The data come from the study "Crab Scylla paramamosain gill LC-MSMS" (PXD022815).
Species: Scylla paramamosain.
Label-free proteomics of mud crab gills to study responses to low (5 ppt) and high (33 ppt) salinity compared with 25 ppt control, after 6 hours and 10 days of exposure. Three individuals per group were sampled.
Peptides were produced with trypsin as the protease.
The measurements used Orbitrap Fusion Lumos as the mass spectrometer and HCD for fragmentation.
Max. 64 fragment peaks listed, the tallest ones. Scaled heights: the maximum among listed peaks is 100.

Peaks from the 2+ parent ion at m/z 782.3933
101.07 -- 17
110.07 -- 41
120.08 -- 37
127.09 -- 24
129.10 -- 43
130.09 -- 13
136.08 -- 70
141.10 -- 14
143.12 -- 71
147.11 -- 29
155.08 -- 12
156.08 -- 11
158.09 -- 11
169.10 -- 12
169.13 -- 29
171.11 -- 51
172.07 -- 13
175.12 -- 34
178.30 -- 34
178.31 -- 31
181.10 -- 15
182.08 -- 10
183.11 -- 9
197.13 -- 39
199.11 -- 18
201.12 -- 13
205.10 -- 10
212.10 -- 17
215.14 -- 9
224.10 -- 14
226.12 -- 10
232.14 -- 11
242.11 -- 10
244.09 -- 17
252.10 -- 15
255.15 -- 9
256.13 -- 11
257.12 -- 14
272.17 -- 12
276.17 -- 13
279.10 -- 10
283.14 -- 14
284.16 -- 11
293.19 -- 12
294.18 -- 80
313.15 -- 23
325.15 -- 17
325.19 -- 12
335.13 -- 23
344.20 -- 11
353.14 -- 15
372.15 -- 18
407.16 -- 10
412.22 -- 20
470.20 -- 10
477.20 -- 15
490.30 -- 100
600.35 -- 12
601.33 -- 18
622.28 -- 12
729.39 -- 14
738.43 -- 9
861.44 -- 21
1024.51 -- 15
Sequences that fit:
#1 AVNGPTYDQQPVFK - 0.90
Mods: none
Calculated mass: 1562.7729 Da
Precursor error: -0.5 ppm
Bonds covered: 6 of 13
Protein match: Phospholipase B-like (O3P69_020097, A0AAW0TJR1)
Species: Scylla paramamosain
Observed mass: 1562.772 Da
Cleavage: one end was not made by the enzyme
Residues the ladder does not order: A1-V2, N3-T6, D8-Q10, P11-V12
Ions assigned:
147.11	y1 +K
294.18	y2 +F
490.30	y4 +PV
861.44	y7 +DQQ
1024.51	y8 +Y
171.11	b2 +AV
129.10	y1-H2O
130.09	y1-NH3
276.17	y2-H2O
601.33	y5-NH3
729.39	y6-NH3
325.15	b4-NH3
143.12	a2
256.13	internal GPT
325.19	internal QPV
344.20	internal PVF
372.15	internal DQQ
407.16	internal YDQ
477.20	internal PTYD
101.07	Q immonium
120.08	F immonium
136.08	Y immonium